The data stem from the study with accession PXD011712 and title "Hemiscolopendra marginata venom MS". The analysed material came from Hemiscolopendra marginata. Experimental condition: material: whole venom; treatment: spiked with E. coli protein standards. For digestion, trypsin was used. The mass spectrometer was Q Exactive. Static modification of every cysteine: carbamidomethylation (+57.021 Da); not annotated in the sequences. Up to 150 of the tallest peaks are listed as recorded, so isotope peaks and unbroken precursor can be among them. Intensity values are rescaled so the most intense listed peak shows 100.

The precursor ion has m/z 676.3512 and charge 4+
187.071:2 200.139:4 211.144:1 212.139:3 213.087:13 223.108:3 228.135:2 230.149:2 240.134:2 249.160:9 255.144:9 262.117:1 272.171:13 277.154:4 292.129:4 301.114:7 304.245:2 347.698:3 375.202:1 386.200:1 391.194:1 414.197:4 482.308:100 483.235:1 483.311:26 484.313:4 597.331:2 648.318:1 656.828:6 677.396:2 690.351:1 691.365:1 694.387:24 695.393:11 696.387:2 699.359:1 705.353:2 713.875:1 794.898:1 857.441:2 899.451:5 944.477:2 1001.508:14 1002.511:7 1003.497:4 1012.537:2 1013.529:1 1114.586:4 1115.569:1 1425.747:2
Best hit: KTSKYQYLGENIYIGSYPDPIPR [99%]
Monoisotopic mass: 2701.3752 Da; Mass error: +0.2 ppm; Bond coverage: 13 of 22; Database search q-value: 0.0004; Neutral mass: 2701.376 Da; Residues the ladder does not order: K1-T2, S3-Y7, G9-N11, P20-I21, P22-R23
Peaks accounted for: 272.171 = y2, 482.308 = y4, 597.331 = y5, 694.387 = y6, 347.698 = y6^2, 857.441 = y7, 944.477 = y8, 1001.508 = y9, 1114.586 = y10, 230.149 = b2, 899.451 = b7, 1012.537 = b8, 656.828 = b11^2, 1425.747 = b12, 794.898 = b13^2, 255.144 = y2-17, 212.139 = b2-18, 648.318 = b11-17^2, 187.071 = int(GE), 200.139 = int(NI-28), 211.144 = int(PI), 213.087 = int(PD), 228.135 = int(NI), 249.160 = int(YL-28), 277.154 = int(YL), 292.129 = int(YQ), 301.114 = int(GEN), 391.194 = int(NIY), 414.197 = int(LGEN), 483.311 = y4 iso1, 484.313 = y4 iso2, 695.393 = y6 iso1, 1002.511 = y9 iso1